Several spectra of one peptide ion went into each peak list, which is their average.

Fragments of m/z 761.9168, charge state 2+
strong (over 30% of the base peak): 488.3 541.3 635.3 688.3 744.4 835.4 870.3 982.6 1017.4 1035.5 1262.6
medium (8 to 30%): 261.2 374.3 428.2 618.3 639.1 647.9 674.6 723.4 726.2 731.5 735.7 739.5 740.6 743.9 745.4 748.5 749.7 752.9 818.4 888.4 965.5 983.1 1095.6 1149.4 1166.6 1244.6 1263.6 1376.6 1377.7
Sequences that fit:
1. DIQALFSIFNINK (0.99)
Mods: none
Elemental formula: C71H111N17O20
Calculated mass: 1521.8191 Da
Share of listed intensity explained: 76%
Organism: Schizosaccharomyces pombe
Peak assignments:
m/z 261.2: y2
m/z 374.3: y3
m/z 428.2: b4
m/z 488.3: y4
m/z 541.3: b5
m/z 618.3: y5-NH3
m/z 635.3: y5
m/z 647.9: y11 2+
m/z 688.3: b6
m/z 748.5: y6
m/z 752.9: p-H2O 2+
m/z 818.4: y7-NH3
m/z 835.4: y7
m/z 888.4: b8
m/z 965.5: y8-NH3
m/z 982.6: y8
m/z 1017.4: b9-H2O
m/z 1035.5: b9
m/z 1095.6: y9
m/z 1149.4: b10
m/z 1166.6: y10
m/z 1244.6: b11-H2O
m/z 1262.6: b11
m/z 1263.6: b11 iso1
m/z 1376.6: b12
m/z 1377.7: b12 iso1

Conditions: Sample: Schizosaccharomyces pombe. Fragmentation mode: CID. Fragments were measured at unit resolution, so match them within 0.5 m/z.